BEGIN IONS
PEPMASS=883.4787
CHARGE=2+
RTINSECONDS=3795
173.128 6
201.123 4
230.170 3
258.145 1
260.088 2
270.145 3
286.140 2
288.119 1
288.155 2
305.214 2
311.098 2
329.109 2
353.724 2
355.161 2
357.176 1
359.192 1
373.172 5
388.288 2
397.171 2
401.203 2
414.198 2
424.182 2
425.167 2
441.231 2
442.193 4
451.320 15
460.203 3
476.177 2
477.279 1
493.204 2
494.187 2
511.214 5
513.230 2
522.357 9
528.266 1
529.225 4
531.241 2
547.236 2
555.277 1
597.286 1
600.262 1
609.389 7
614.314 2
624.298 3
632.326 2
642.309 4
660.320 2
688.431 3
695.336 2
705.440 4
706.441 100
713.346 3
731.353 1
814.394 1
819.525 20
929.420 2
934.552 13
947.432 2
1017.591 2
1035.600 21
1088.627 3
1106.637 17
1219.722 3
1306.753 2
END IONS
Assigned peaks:
ion	m/z
a2+	173.128
b2+	201.123
b3+	258.145
int. GDS	260.088
int. SSL-H2O	270.145
int. LGD	286.140
int. ATD	288.119
int. SSL	288.155
cleaved tag	305.214
b4-H2O+	355.161
int. SSLA	359.192
b4+	373.172
int. LATD	401.203
b5-H2O+	442.193
y1+	451.320
b5+	460.203
y2+	522.357
b6-H2O+	529.225
b6+	547.236
y3+	609.389
a7+	632.326
b7-H2O+	642.309
b7+	660.320
y4-H2O+	688.431
y4+	706.441
b8-H2O+	713.346
b8+	731.353
b9-H2O+	814.394
y5+	819.525
b10-H2O+	929.420
y6+	934.552
b10+	947.432
y7-H2O+	1017.591
y7+	1035.600
y8-H2O+	1088.627
y8+	1106.637
y9+	1219.722
y10+	1306.753
Hits:
- SLGDSSLATDLPSAK(tmtpro), 99%
PTMs: a TMTpro tag on K15
Molecular formula: C69[13C]7H129N17[15N]2O28
Precursor error: -0.1 ppm
Intensity explained: 85%
Bond coverage: 13 of 14
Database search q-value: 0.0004
Source protein: Ankyrin 2 (Ank2, F1M5N3)
Protein positions: 3938-3952
Species: Rattus norvegicus
Measured neutral mass: 1764.943 Da
Residues whose order the peaks leave open: S1-L2

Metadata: The sample derives from Rattus norvegicus. Sample details: material: hippocampus; time: young adult (8 weeks old at start); tmt mix: ethanol gavage and water gavage rats; fraction: 15. The sample was digested using trypsin. Measurements were performed with Q Exactive HF as the instrument.